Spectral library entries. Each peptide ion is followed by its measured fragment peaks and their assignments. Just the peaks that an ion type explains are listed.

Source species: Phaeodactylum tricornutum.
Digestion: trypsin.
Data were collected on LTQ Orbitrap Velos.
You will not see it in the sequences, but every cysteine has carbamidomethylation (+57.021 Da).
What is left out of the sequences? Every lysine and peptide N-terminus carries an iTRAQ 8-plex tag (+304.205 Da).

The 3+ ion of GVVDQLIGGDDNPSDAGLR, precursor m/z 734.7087
101.071;14 "Q immonium"
175.119;33 "y1"
244.091;13 "internal DQ"
305.209;27 "whole tag"
358.188;8 "y7^2+"
362.230;8 "b1"
416.261;34 "y4"
461.300;29 "b2"
560.369;24 "b3"
675.394;31 "b4"
715.371;48 "y7"
803.459;88 "b5"
829.409;31 "y8"
916.537;60 "b6"
944.440;20 "y9"
1029.629;13 "b7"
1059.478;12 "y10"
1116.485;17 "y11"
1173.513;100 "y12"
1286.587;30 "y13"
Confidence in the match: 99%

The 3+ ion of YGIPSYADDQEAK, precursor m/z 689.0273
101.071;4 "Q immonium"
136.076;39 "Y immonium"
157.097;11 "internal PS-CO"
167.081;7 "internal PS-H2O"
185.092;7 "internal PS"
231.061;4 "internal DD"
244.093;6 "internal DQ"
305.209;15 "whole tag"
330.145;5 "internal PSY-H2O"
348.155;6 "internal PSY"
381.226;6 "y4-H2O^2+"
419.194;4 "internal PSYA"
451.315;50 "y1"
468.275;15 "b1"
522.353;58 "y2"
525.295;43 "b2"
534.220;12 "internal PSYAD"
610.384;23 "a3"
633.381;6 "y3-H2O"
638.378;100 "b3"
649.245;10 "internal PSYADD"
651.395;27 "y3"
714.353;5 "y10^2+"
762.429;13 "y4-NH3"
779.451;6 "y4"
804.453;16 "b5-H2O"
822.465;18 "b5"
894.479;6 "y5"
985.524;14 "b6"
1009.507;7 "y6"
1056.567;7 "b7"
1080.548;5 "y7"
1171.592;5 "b8"
1286.624;7 "b9"
Confidence in the match: 99%

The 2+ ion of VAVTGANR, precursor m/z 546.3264
112.087;13 "R-NH3 immonium"
175.119;66 "y1"
272.136;29 "y2-NH3"
289.161;6 "y2"
305.210;20 "whole tag"
343.173;8 "y3-NH3"
376.282;13 "a1"
400.188;10 "y4-NH3"
404.278;57 "b1"
417.220;26 "y4"
475.315;41 "b2"
501.240;16 "y5-NH3"
518.268;46 "y5"
574.384;13 "b3"
617.335;27 "y6"
688.373;100 "y7"
732.451;7 "b5"
Confidence in the match: 99%

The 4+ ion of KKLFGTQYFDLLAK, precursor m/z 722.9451
136.076;3 "Y immonium"
185.127;2 "internal LA"
305.212;6 "whole tag"
318.223;3 "y3^2+"
451.316;28 "y1"
522.352;59 "y2"
572.697;13 "b7^3+"
627.055;18 "b8^3+"
635.436;24 "y3"
676.077;9 "b9^3+"
714.419;100 "b10^3+"
718.447;5 "prec-H2O^4+"
718.687;5 "prec-NH3^4+"
748.528;5 "y4"
752.113;44 "b11^3+"
789.809;12 "b12^3+"
858.543;6 "b7^2+"
863.544;12 "y5"
940.078;8 "b8^2+"
1010.617;4 "y6"
1013.606;3 "b9^2+"
1071.124;29 "b10^2+"
1127.669;20 "b11^2+"
1184.201;3 "b12^2+"
Confidence in the match: 99%